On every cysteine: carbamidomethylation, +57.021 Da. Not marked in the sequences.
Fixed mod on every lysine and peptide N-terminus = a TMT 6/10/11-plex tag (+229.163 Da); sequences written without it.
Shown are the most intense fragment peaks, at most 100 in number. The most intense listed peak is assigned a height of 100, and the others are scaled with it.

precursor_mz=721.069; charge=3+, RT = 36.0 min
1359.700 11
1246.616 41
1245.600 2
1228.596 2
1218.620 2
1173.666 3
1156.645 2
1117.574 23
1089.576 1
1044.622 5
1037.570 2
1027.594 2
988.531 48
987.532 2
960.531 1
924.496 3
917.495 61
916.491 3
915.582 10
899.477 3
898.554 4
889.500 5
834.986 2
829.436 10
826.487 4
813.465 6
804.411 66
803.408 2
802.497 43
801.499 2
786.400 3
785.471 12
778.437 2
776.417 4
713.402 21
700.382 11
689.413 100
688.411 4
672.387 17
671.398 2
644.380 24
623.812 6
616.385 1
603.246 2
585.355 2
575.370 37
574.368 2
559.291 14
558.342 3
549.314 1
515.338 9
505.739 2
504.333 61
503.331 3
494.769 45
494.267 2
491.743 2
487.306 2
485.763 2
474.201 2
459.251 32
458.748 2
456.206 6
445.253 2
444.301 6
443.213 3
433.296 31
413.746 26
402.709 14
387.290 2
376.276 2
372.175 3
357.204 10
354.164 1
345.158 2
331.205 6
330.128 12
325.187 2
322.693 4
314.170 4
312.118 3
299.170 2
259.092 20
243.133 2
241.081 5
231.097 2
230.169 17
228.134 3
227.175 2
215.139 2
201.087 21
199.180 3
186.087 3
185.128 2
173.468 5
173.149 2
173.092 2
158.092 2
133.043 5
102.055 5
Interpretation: none found

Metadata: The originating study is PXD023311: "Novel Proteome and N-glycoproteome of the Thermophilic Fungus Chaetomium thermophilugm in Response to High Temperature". Organism(s): Thermochaetoides thermophila. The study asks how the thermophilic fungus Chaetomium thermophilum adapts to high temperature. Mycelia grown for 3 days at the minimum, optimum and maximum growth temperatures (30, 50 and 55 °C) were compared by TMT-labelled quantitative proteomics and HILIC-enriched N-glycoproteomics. Sample details: strain: CGMCC 3.17990; material: mycelium; medium: CCM medium; time: 3 days growth; temperature: 30, 50 and 55 °C mixed in one TMT set; fraction: 4. Proteolysis was carried out with trypsin. Instrument: Q Exactive Plus; fragmentation: HCD.